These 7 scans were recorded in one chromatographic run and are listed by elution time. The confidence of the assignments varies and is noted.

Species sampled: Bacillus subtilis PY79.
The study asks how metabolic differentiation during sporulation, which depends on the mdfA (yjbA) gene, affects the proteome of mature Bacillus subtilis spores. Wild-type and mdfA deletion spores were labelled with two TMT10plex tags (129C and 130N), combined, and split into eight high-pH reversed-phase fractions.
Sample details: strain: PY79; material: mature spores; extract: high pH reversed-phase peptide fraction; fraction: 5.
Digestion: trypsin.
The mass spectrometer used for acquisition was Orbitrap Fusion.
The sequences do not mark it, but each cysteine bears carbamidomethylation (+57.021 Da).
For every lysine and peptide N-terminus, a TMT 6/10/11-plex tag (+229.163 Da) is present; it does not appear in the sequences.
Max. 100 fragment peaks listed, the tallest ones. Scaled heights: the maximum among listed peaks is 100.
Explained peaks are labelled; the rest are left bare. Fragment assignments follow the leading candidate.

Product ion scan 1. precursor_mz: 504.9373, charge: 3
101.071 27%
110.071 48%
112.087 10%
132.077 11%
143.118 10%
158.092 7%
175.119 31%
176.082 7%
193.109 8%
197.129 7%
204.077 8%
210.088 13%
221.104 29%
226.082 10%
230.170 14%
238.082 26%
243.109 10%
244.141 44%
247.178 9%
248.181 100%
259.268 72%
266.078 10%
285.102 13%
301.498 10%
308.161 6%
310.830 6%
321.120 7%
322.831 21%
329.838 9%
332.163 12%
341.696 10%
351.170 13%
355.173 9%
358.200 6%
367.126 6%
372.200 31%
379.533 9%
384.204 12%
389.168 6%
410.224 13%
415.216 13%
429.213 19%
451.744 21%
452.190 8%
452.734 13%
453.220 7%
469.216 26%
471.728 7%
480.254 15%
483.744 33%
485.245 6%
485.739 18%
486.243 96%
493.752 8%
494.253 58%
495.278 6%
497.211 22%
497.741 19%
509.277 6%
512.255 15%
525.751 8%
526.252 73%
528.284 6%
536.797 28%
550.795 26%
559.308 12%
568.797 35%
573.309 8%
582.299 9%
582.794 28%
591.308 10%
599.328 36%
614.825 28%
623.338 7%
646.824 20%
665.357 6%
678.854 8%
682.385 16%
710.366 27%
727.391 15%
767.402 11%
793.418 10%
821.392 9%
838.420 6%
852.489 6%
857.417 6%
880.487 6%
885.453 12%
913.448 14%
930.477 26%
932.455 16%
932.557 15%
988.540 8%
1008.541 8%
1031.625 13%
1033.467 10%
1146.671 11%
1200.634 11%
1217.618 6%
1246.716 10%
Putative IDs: no peptide assigned

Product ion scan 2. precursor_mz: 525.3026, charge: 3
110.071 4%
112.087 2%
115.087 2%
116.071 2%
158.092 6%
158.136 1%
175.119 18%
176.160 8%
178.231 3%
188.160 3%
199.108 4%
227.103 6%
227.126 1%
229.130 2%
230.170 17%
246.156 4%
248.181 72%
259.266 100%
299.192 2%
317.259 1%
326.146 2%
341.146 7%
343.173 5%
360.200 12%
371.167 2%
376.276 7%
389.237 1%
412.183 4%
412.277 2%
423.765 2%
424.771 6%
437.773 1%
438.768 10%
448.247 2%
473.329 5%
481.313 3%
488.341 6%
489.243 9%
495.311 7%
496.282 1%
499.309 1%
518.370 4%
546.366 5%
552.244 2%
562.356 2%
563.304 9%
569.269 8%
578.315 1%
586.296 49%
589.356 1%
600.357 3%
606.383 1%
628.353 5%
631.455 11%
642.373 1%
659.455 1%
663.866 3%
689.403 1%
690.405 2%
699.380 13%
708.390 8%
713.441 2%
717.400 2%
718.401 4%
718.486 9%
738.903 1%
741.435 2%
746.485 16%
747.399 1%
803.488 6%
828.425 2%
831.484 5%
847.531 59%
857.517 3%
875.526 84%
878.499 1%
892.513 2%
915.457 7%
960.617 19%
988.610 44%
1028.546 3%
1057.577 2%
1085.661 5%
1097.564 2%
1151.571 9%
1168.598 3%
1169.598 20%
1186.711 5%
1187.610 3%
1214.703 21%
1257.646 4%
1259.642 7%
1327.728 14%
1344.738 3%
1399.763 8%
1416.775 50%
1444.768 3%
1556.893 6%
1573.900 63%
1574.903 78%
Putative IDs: unidentified

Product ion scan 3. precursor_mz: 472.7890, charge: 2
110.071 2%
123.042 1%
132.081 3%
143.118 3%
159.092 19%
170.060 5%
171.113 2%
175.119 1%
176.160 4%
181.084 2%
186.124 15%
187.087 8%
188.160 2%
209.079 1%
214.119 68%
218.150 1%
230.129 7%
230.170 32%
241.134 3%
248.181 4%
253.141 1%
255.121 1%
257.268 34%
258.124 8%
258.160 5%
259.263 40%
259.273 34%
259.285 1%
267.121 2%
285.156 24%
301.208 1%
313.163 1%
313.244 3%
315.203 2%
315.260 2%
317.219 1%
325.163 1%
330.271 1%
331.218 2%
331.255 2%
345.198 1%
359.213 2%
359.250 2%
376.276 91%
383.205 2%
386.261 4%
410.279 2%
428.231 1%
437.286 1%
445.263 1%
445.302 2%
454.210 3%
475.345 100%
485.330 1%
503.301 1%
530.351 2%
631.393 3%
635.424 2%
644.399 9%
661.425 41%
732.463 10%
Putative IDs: unassigned

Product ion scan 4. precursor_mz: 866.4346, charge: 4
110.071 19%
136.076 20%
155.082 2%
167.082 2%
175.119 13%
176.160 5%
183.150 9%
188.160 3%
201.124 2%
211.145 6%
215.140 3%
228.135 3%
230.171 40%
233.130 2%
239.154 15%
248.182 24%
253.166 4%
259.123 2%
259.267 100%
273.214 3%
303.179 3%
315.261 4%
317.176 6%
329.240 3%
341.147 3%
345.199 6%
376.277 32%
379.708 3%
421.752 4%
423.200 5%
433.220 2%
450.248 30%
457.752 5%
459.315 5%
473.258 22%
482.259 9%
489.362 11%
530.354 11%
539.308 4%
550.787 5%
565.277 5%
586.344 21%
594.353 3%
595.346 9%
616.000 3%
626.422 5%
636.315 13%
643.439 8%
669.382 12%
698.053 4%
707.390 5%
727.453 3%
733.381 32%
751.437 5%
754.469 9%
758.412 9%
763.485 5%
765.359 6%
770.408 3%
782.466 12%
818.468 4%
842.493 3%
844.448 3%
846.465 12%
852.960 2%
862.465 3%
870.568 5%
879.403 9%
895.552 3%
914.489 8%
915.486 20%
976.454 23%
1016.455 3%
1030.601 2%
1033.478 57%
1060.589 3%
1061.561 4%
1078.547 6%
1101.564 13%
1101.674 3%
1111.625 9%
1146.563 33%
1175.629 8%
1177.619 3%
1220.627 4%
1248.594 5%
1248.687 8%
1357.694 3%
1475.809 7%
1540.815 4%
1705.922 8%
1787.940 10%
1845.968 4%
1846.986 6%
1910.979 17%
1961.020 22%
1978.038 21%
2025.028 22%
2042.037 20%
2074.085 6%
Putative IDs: none found
A peptide near this m/z would explain some peaks: AGDLM(ox)IITDHINFM(ox)GTNPLIGPNEADFGAR (4+), giving 175.12 is y(1), 303.18 is y(3), 450.25 is y(4), 473.26 is b(3), 565.28 is y(5), 586.34 is b(4), 846.47 is b(6), 976.45 is y(9), 1060.59 is b(8)

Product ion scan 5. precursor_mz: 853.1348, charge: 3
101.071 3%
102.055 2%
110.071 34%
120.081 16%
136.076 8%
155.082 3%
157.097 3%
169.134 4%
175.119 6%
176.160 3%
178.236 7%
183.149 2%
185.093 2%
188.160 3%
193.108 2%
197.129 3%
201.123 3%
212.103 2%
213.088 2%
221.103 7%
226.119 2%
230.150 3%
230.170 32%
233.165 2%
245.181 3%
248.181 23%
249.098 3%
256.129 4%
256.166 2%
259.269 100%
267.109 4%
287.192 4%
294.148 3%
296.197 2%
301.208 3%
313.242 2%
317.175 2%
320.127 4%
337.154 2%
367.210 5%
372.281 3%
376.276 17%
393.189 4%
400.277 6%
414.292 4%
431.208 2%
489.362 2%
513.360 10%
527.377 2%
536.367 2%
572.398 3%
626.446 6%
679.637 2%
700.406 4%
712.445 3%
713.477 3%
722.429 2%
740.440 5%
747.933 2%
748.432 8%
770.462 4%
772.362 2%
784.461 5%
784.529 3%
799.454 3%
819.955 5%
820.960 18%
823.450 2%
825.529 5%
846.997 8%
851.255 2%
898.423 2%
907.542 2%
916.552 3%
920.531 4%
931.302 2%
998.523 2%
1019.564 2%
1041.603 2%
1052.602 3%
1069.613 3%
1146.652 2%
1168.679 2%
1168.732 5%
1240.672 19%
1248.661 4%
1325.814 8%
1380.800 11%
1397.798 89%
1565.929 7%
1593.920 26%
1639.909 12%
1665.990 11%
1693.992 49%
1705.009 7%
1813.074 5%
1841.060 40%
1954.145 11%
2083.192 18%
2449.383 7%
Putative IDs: unassigned

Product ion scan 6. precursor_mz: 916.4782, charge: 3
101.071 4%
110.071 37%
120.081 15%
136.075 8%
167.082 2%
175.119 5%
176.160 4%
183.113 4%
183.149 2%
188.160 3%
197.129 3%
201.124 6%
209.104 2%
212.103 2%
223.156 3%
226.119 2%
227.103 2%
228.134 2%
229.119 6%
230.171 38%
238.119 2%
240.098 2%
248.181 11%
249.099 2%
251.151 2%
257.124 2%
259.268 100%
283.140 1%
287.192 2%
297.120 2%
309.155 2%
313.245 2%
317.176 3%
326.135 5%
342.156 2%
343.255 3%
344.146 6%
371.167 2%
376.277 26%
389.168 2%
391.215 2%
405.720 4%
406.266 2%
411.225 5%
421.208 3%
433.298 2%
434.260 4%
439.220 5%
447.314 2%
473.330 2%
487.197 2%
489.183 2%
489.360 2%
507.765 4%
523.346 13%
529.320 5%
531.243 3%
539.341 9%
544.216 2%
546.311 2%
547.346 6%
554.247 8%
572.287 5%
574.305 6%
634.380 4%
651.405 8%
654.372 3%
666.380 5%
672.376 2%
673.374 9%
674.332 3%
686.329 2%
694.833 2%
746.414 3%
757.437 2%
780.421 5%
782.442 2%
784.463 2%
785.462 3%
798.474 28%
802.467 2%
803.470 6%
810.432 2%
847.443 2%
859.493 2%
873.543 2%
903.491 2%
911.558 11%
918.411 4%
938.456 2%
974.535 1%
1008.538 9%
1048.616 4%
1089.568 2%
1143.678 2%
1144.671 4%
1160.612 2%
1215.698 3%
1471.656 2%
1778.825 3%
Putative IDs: none found

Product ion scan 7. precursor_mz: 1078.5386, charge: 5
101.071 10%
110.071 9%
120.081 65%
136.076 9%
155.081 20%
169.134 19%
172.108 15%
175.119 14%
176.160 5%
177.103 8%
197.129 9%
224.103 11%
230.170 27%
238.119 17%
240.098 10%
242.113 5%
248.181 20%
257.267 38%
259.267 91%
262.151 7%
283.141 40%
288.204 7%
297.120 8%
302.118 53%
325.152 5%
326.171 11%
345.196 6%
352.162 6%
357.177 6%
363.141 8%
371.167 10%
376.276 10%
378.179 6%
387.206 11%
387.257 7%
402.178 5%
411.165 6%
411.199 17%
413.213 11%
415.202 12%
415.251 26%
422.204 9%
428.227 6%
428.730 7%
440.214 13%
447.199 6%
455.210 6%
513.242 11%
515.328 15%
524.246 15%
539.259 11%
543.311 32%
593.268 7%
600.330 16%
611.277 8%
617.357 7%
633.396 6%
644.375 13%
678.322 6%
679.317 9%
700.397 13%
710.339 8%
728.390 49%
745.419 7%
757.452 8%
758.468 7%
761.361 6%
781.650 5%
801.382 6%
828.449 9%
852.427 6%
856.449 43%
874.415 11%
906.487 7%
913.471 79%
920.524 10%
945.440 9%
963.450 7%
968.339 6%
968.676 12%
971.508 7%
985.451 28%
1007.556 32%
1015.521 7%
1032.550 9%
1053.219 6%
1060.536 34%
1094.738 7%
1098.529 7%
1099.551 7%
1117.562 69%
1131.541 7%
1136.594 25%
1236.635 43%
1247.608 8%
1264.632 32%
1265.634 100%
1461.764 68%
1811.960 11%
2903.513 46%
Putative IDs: none found